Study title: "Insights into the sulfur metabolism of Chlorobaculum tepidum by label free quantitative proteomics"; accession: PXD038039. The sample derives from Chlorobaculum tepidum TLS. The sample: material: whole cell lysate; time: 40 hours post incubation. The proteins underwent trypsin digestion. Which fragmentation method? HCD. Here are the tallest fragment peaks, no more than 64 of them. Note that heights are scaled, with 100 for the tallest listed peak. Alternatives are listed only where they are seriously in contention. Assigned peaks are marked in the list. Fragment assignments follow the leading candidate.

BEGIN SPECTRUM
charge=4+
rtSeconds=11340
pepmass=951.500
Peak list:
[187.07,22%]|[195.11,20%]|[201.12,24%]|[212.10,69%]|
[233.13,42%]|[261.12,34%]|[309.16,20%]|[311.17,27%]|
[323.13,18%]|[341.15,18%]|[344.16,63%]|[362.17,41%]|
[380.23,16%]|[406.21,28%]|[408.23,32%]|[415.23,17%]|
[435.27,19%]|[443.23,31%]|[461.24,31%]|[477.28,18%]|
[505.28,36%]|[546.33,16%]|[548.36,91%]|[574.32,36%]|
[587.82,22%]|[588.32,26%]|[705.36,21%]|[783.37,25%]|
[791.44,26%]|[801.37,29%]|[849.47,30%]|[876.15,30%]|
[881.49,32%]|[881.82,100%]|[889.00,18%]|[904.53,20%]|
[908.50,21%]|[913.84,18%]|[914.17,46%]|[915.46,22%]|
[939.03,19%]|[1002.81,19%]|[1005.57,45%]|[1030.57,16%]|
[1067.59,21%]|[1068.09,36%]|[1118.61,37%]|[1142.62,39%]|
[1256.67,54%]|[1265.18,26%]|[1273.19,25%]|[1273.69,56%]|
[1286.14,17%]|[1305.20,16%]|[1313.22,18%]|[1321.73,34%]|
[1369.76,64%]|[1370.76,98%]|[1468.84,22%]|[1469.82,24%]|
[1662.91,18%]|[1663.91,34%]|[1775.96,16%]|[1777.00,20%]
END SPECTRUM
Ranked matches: unknown